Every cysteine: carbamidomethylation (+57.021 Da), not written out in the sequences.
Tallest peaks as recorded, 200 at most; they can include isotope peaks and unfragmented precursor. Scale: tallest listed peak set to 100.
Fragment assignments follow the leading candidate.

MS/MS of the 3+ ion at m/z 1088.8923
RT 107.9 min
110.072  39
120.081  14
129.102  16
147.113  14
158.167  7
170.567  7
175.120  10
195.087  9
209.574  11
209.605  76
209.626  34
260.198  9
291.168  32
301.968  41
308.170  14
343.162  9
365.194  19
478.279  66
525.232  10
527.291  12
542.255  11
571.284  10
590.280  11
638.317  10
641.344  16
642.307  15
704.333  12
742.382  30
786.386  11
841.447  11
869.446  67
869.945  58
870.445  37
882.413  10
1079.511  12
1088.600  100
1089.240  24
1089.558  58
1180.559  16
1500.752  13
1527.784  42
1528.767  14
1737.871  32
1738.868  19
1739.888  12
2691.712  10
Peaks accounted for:
147.113 → y1 +K
291.168 → y3 +SG
590.280 → y6 +PSD
704.333 → y7 +N
1180.559 → y11
1737.871 → y16
869.446 → y16^2
308.170 → b3 +LGH
365.194 → b4 +G
478.279 → b5 +I
641.344 → b6 +Y
742.382 → b7 +T
1527.784 → b14
129.102 → y1-H2O
195.087 → y4-NH3^2
525.232 → y10-H2O^2
638.317 → y12-H2O^2
542.255 → b10-H2O^2
642.307 → b12-H2O^2
110.072 → H immonium
869.945 → y16^2 13C
870.445 → y16^2 13C2
1738.868 → y16 13C
Assignment: LGHGIYTPM(+15.99)DISLLPPLHLIYAENPSDSGK
Confidence: 90%
Also possible: none close
Modifications: oxidation on M9
Calculated mass: 3263.6537 Da
Precursor mass error: +0.4 ppm
Precursor neutral mass: 3263.655 Da

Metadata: The sample was sourced from Arabidopsis thaliana. The sample: strain: Columbia-0; genotype: wild type. Proteins were digested with trypsin. These are HCD spectra acquired on Q Exactive HF.